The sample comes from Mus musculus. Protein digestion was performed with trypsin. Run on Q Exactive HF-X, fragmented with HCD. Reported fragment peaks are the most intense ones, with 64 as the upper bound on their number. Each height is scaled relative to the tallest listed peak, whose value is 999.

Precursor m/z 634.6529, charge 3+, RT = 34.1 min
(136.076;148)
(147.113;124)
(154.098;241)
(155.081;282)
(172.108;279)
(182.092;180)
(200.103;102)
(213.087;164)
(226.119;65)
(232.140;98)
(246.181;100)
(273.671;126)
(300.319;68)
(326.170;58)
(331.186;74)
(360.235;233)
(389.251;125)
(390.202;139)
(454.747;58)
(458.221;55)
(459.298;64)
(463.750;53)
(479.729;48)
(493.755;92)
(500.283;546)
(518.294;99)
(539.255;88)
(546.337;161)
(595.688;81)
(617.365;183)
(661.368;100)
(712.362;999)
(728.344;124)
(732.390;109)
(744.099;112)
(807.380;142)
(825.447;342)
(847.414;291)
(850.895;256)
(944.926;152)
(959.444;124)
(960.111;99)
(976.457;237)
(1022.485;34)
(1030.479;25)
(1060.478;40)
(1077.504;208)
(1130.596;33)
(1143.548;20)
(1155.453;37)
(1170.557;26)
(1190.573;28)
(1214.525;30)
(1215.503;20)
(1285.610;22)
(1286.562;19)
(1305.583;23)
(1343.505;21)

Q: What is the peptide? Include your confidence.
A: RTLEPDLTEDDVENKK
Confidence in the match: confident

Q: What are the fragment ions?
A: [(147.113, "y1"), (213.087, "internal-PD"), (326.170, "internal-PDL"), (389.251, "y3"), (454.747, "b8-H2O(2+)"), (463.750, "b8(2+)"), (479.729, "y8-H2O(2+)"), (500.283, "b4"), (518.294, "y4"), (539.255, "y9(2+)"), (617.365, "y5"), (712.362, "b6"), (732.390, "y6"), (825.447, "b7"), (847.414, "y7"), (976.457, "y8"), (1060.478, "y9-NH3"), (1077.504, "y9"), (1170.557, "b10")]

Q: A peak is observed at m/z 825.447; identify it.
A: What appears at m/z 825.447 is b7, namely the first 7 residues (RTLEPDL), charge 1+.